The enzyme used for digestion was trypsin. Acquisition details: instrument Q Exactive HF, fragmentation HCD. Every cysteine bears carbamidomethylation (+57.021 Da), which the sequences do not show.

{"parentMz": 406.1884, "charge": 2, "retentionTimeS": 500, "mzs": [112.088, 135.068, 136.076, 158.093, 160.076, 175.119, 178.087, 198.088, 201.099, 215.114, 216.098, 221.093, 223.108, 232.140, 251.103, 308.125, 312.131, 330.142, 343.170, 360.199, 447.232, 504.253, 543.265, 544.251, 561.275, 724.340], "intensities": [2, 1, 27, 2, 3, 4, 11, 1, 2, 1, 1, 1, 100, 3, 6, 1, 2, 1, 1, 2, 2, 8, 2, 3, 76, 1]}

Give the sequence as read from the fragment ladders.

The precursor, m/z 406.1884 with charge state 2+, has neutral mass 810.362 Da.

y series, C-terminal end first, starting from the mass of water plus a proton (19.018):
y1 175.119: +156.101 = R
y2 232.140: +57.021 = G
y3 360.199: +128.059 = Q
y4 447.232: +87.033 = S
y5 504.253: +57.021 = G
y6 561.275: +57.022 = G
y7 724.340: +163.065 = Y
Last y ion to whole peptide (MH+): 87.03 = S

Start at 1.007 (a proton) and follow the b series from the N-terminus:
b2 251.103: +250.096 = possibly S + Y
b3 308.125: +57.022 = G

Sequence matched: SYGGSQGR (theoretical mass 810.362 Da).

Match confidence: firm
Interpreted peaks:
a(2)	223.108
y(6)	561.275
immonium Y	136.076
y(5)	504.253
b(2)	251.103
y(1)	175.119
y(6)-NH3	544.251
y(2)	232.140
y(6)-H2O	543.265
y(1)-NH3	158.093
y(3)	360.199
y(4)	447.232
immonium R-NH3	112.088
internal YG	221.093
y(2)-NH3	215.114
internal SQ	216.098
y(7)	724.340
internal GGSQ	330.142
b(3)	308.125
internal SQ-H2O	198.088
y(3)-NH3	343.170